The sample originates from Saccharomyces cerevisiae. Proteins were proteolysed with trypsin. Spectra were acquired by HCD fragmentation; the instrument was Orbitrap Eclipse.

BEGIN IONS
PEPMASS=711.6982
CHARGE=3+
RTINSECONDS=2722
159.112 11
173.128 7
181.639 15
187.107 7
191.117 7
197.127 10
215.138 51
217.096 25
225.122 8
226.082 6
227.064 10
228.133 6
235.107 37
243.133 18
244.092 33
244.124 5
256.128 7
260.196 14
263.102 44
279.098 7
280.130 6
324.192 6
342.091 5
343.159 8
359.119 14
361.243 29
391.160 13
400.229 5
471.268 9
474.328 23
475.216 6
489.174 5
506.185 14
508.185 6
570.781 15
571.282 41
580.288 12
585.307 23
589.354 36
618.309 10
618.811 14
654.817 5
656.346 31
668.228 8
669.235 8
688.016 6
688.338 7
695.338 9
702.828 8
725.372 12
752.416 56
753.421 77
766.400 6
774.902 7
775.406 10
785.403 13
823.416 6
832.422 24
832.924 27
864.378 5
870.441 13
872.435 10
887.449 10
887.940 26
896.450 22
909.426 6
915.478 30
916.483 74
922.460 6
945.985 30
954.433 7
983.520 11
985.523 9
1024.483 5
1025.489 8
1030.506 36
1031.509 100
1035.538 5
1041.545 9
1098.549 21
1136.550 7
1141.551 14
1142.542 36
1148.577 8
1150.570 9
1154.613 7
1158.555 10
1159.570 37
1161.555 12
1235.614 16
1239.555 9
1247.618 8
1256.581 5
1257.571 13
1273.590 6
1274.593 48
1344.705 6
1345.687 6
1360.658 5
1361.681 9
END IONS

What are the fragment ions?
215.138 → a2
225.122 → b2-H2O
243.133 → b2
324.192 → b3-H2O
343.159 → VQD internal
400.229 → y3
471.268 → y4
585.307 → y5
618.309 → y11^2
618.811 → y11^2 iso1
656.346 → y6
725.372 → y13^2
774.902 → b14^2
775.406 → b14^2 iso1
785.403 → b7
832.422 → y15^2
832.924 → y15^2 iso1
870.441 → y8
887.449 → y16-H2O^2
887.940 → y16-NH3^2
896.450 → y16^2
945.985 → y17^2
983.520 → y9
1035.538 → b9
1098.549 → y10
1150.570 → b10
1235.614 → y11
1360.658 → b12-H2O

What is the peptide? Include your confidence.
EIVQDVTLHDLDVANARPQ
Match probability: 99%
Other contenders: none close

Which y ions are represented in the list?
y3, y4, y5, y6, y8, y9, y10, y11, y13, y15, y16 and y17.

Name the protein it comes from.
RuvB-like protein 1 (RVB1, Q03940), residues 242 to 260.

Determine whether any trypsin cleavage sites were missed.
No, none.

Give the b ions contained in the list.
b2, b7, b9, b10 and b14.